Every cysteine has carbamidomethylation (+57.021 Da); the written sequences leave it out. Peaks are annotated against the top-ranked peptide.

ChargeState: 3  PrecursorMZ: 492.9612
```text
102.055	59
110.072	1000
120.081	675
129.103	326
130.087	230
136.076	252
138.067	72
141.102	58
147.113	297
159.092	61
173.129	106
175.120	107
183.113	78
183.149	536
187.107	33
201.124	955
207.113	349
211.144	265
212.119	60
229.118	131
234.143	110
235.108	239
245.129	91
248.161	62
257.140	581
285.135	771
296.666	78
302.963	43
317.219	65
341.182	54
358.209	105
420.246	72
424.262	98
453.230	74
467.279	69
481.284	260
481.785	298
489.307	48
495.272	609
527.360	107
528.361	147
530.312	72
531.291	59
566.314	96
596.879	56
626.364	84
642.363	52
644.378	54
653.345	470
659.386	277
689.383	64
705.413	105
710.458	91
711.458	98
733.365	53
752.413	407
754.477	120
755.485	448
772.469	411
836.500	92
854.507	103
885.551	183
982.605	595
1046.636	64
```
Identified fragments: 102.055 E immonium; 110.072 H immonium; 120.081 F immonium; 129.103 y1-H2O; 130.087 y1-NH3; 147.113 y1; 183.149 internal-PI-CO; 211.144 internal-PI; 245.129 internal-FP; 257.140 a2; 285.135 b2; 296.666 b5^2; 467.279 a4; 495.272 b4; 596.879 y10^2; 642.363 y5-NH3; 659.386 y5; 705.413 b6; 772.469 y6; 885.551 y7; 982.605 y8
Proposed sequence: HFPIPLINRLEK (firm, 99%)
Modifications: none
Chemical formula: C70H113N19O16
Error: +0.3 ppm
Intensity explained: 53%
Cleavages seen: 6 of 11
Source protein: E3 ubiquitin-protein ligase RNF213 (RNF213, Q63HN8)
Organism: Homo sapiens
Neutral mass: 1475.862 Da
Order taken from the database: H1-F2, P3-I4, N8-E11

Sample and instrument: Source species: Homo sapiens. Recorded for this sample: material: high-grade serous ovarian tumour tissue; clinical group: high-grade serous ovarian cancer. The digesting enzyme was trypsin. How were the ions fragmented? By HCD.